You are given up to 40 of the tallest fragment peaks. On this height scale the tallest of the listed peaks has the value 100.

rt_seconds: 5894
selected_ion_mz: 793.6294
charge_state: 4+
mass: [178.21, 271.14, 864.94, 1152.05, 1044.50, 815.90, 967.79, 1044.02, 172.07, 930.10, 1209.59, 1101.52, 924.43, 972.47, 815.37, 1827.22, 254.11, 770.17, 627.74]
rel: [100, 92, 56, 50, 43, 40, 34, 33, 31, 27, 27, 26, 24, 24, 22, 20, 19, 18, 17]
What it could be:
- NGVLPDC[+57.0215]LTDGSDVVSDLEHEEM[+15.9949]K[+114.0429]ILR (probable, 90%)
Modified residues: carbamidomethylation on C7, oxidation on M23 and a diglycine remnant of ubiquitin on K24 | Monoisotopic mass: 3170.4860 Da | Error: +0.8 ppm | Matched intensity: 52% | Bonds covered: 7 of 26 | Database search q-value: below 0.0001 | Protein: Cilia- and flagella-associated protein 36 (CFAP36, Q96G28) | Organism: Homo sapiens | Order not shown by the fragments: N1-G2, P5-L8, G11-V14, V15-R27
Assigned peaks: 172.07 -> b(2), 254.11 -> b(3)-NH3, 271.14 -> b(3), 864.94 -> y(13)²⁺, 930.10 -> y(23)³⁺, 967.79 -> y(24)³⁺, 1044.02 -> y(17)²⁺, 1101.52 -> y(18)²⁺, 1152.05 -> y(19)²⁺

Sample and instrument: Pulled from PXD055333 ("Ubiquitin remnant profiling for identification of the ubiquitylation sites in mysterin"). Organism(s): Homo sapiens. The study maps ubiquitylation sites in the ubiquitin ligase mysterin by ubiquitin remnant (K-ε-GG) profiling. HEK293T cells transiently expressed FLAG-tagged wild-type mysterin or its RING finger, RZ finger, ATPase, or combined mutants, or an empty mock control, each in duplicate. The sample: strain: HEK293T; material: cells; genotype: mysterin RZ finger mutant (H4509A) overexpression; extract: K-ε-GG ubiquitin remnant peptide enrichment. Proteolysis: trypsin. The instrument in this experiment was Orbitrap Fusion Lumos; ions were fragmented by HCD.